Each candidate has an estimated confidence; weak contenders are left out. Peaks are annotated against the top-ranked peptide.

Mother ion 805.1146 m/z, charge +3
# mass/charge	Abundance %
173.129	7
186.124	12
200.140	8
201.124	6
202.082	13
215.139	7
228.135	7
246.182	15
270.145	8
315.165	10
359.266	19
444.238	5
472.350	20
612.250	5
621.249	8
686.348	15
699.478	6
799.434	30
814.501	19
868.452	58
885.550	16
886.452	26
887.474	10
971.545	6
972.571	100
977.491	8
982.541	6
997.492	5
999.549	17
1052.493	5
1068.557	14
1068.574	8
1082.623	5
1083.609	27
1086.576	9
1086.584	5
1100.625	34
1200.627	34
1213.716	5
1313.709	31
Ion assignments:
y2	246.182
y3	359.266
y4	472.350
y6	699.478
y7	814.501
y9	972.571
y10	1100.625
y11	1213.716
b1	186.124
b6	686.348
b7	799.434
b9	999.549
b10	1086.576
b11	1200.627
b12	1313.709
y10-H2O	1082.623
y10-NH3	1083.609
b8-H2O	868.452
b10-H2O	1068.574
internal LS-CO	173.129
internal NL-CO	200.140
internal LS	201.124
internal SN	202.082
internal NL	228.135
internal ISN	315.165
Peptide candidates:
1. [Carbamidomethyl]-KVGNTELSISNLQSADQVLLVK	likely, 65%
2. K[Carbamidomethyl]VGNTELSISNLQSADQVLLVK	long shot, 20%
Localization is not certain.
Protein's organism: Flavobacterium johnsoniae
Measured neutral mass: 2412.322 Da

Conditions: Source organism: Flavobacterium johnsoniae. Sample details: strain: CJ1827 (streptomycin-resistant derivative of ATCC 17061); material: cell lysate; medium: Casitone Yeast Extract (CYE); extract: anti-GFP co-immunoprecipitation after DSSO cross-linking. The proteins underwent trypsin digestion. Spectra from Q Exactive Plus. Peaks come from MaxQuant's processed lists, in which most multiply charged fragments are given as 1+.